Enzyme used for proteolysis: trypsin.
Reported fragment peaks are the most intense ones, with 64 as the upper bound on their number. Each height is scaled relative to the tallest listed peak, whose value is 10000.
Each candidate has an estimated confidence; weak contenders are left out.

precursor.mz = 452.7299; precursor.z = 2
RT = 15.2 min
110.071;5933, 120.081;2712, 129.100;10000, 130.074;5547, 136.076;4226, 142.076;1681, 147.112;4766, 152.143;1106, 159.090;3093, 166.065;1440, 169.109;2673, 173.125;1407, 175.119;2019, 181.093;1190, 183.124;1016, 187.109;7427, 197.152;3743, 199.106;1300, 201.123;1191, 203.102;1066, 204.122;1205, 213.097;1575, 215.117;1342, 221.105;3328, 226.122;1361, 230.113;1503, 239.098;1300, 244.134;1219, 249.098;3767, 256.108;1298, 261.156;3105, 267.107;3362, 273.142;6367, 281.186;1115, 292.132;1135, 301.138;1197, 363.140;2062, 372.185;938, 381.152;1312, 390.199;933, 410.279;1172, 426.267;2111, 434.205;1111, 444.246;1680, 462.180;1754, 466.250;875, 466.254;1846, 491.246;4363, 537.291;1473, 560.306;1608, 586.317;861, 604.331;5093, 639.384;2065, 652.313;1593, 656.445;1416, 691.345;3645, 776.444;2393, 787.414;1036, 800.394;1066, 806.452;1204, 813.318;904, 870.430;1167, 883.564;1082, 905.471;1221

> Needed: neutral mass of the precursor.
With 1.00728 as the proton mass, (m/z − 1.00728) × 2 = 903.445 Da.

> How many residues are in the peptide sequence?
The peptide is 7 residues long.

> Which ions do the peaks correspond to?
[(147.11, "y1 +K"), (261.16, "y2 +N"), (390.20, "y3 +E"), (491.25, "y4 +T"), (604.33, "y5 +L"), (372.19, "y3-H2O"), (586.32, "y5-H2O"), (159.09, "imm. W")]

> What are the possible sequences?
NWLTENK
Estimated confidence: very high

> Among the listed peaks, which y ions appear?
y1, y2, y3, y4 and y5.

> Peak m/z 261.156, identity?
m/z 261.156 is due to y2, that is, the last 2 residues (NK), charge 1+.

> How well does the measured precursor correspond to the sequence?
m/z (calc) = 452.7298; error = +0.2 ppm.